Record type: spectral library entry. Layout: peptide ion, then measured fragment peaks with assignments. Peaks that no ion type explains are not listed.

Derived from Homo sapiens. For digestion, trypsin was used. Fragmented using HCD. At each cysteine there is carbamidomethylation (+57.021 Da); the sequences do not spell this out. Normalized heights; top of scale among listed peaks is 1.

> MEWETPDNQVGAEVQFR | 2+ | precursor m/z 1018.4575
159.091:0.32 [imm W];
175.118:0.05 [y1];
213.086:0.05 [int. PD];
233.094:0.08 [a2];
261.089:0.21 [b2];
288.133:0.04 [int. EW-CO];
298.117:0.07 [int. EW-H2O];
316.127:0.19 [int. EW];
322.185:0.07 [y2];
327.128:0.04 [int. PDN];
399.163:0.07 [int. WET-H2O];
417.174:0.15 [int. WET];
447.167:0.16 [b3];
450.243:0.12 [y3];
455.186:0.08 [int. PDNQ];
548.214:0.05 [a4];
549.311:0.16 [y4];
554.254:0.04 [int. PDNQV];
576.208:0.14 [b4];
649.261:0.03 [a5];
659.247:0.05 [b5-H2O];
671.822:0.03 [y12-NH3 2+];
677.254:0.08 [b5];
678.352:0.11 [y5];
680.334:0.10 [y12 2+];
721.849:0.03 [y13-H2O 2+];
722.348:0.04 [y13-NH3 2+];
730.855:0.07 [y13 2+];
749.392:0.07 [y6];
806.410:0.56 [y7];
905.479:0.26 [y8];
1016.516:0.03 [y9-NH3];
1033.535:0.09 [y9];
1147.579:0.17 [y10];
1262.602:0.06 [y11];
1342.639:0.06 [y12-NH3];
1359.658:1.00 [y12];
1460.705:0.16 [y13];
1589.759:0.06 [y14]
Probability: 0.99

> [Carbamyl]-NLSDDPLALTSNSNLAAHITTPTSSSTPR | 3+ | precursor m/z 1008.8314
110.072:0.19 [imm H];
158.056:0.66 [b1];
175.119:0.35 [y1];
183.149:0.30 [int. PL-CO];
200.140:0.18 [int. NL-CO];
211.144:0.19 [int. PL];
228.134:0.23 [int. NL];
271.140:0.52 [b2];
282.181:0.15 [int. PLA];
341.145:0.24 [b3-NH3];
358.172:0.26 [b3];
397.208:0.12 [int. DPLA];
431.177:0.27 [int. LSDD];
455.189:0.15 [b4-H2O];
588.227:0.26 [b5];
685.279:0.24 [b6];
798.365:0.14 [b7];
832.418:0.45 [y8];
869.402:0.19 [b8];
927.970:0.13 [y18 2+];
933.464:0.17 [y9];
971.487:0.46 [y19 2+];
1022.010:1.00 [y20 2+];
1034.512:0.44 [y10];
1070.043:0.14 [y21-NH3 2+];
1078.553:0.94 [y21 2+];
1105.563:0.14 [y22-NH3 2+];
1114.070:0.55 [y22 2+];
1147.600:0.19 [y11];
1170.612:0.17 [y23 2+];
1219.139:0.80 [y24 2+];
1276.652:0.17 [y25 2+];
1284.660:0.27 [y12];
1334.168:0.13 [y26 2+];
1377.680:0.27 [y27 2+]
Probability: 0.99

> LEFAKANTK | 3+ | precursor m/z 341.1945
120.081:1.00 [imm F];
129.103:0.93 [y1-H2O];
130.087:0.21 [y1-NH3];
147.113:0.22 [y1];
191.119:0.33 [int. FA-CO];
200.140:0.15 [int. AK];
215.140:0.71 [a2];
219.113:0.10 [int. FA];
243.135:0.27 [b2];
248.162:0.14 [y2];
271.177:0.13 [int. AKA];
272.657:0.10 [y5-NH3 2+];
281.174:0.18 [y5 2+];
316.693:0.21 [y6 2+];
362.204:0.17 [y3];
390.225:0.75 [y7 2+];
415.231:0.06 [y4-H2O];
433.242:0.83 [y4];
445.741:0.79 [y8-H2O 2+];
454.746:0.19 [y8 2+];
543.328:0.13 [y5-H2O];
544.314:0.05 [y5-NH3];
561.336:0.60 [y5];
614.364:0.14 [y6-H2O];
615.355:0.12 [y6-NH3];
632.375:0.75 [y6]
Probability: 0.99